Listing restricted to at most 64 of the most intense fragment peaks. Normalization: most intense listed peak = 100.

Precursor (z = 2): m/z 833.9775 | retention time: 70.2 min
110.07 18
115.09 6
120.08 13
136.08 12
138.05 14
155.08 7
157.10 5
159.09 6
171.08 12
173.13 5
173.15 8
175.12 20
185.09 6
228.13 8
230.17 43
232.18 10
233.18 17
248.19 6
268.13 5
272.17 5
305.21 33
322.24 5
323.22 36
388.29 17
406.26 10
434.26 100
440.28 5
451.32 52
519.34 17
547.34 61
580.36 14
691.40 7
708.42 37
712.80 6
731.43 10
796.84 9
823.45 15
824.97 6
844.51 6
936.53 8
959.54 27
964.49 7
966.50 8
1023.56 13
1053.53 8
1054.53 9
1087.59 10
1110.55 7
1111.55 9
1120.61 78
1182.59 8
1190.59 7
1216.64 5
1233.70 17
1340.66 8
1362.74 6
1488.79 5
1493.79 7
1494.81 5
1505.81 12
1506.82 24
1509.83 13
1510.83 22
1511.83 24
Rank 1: [TMTpro]-EIPSLDQEK[TMTpro], 99%
Modifications: a TMTpro tag on the N-terminus and a TMTpro tag on K9; Molecular formula: C61[13C]14H125N13[15N]4O24; Calculated mass: 1665.9434 Da; Matched intensity: 53%; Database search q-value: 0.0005; Protein: Latent-transforming growth factor beta-binding protein 1 (LTBP1, Q14766); Order not shown by the fragments: none
Fragment matches:
451.32 y1
580.36 y2
708.42 y3
823.45 y4
936.53 y5
1023.56 y6
1120.61 y7
1233.70 y8
434.26 b1
547.34 b2
731.43 b4
844.51 b5
959.54 b6
1087.59 b7
1216.64 b8
691.40 y3-17
406.26 a1
519.34 a2
824.97 precursor-18(2+)
157.10 internal PS-28
185.09 internal PS
305.21 tag ion

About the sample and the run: The sample analysed here came from Homo sapiens. The protease here was trypsin. Peptides were fragmented with HCD and the spectra were recorded on Orbitrap Exploris 480.